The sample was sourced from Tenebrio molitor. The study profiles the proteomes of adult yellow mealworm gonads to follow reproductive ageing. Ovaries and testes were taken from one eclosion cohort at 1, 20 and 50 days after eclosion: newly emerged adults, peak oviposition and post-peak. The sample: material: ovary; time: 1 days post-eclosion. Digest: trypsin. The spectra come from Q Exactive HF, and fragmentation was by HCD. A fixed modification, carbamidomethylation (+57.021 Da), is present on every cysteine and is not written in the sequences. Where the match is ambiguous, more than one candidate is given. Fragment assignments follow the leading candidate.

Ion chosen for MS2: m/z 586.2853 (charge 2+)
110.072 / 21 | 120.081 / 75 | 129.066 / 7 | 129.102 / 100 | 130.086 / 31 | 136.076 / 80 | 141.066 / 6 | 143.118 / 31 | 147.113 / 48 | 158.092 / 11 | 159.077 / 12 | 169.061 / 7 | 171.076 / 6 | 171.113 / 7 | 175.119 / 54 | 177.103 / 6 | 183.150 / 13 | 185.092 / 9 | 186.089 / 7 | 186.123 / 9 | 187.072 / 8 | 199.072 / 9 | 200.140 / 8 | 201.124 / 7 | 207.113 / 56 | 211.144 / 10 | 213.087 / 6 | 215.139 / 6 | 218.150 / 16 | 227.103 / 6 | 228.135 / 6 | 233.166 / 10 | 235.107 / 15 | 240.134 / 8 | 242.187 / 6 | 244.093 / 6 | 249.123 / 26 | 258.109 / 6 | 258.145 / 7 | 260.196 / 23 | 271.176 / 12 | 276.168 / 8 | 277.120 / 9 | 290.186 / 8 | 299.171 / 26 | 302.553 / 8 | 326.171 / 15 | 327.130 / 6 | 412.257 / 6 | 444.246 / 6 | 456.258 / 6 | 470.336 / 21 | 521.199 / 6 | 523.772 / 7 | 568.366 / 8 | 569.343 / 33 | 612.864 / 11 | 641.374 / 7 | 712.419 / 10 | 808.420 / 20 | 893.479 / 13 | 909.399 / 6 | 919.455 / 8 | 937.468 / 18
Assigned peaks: y1+ +K 147.113 | y2+ +A 218.150 | y7+ 808.420 | y8+ +E 937.468 | b2+ +AY 235.107 | y1-H2O+ 129.102 | y1-NH3+ 130.086 | y2-H2O+ 200.140 | y2-NH3+ 201.124 | y8-H2O+ 919.455 | a2+ 207.113 | immonium Y 136.076
Leading candidate: AYEGYEQLAK
Confidence in the match: 0.90
Modifications: none
Molecular formula: C53H78N12O18
Theoretical neutral mass: 1170.5557 Da
Mass error: +0.3 ppm
Intensity explained: 38%
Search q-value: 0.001
From protein: Oxysterol-binding protein (GEV33_002223, A0A8J6LG72)
Measured neutral mass: 1170.556 Da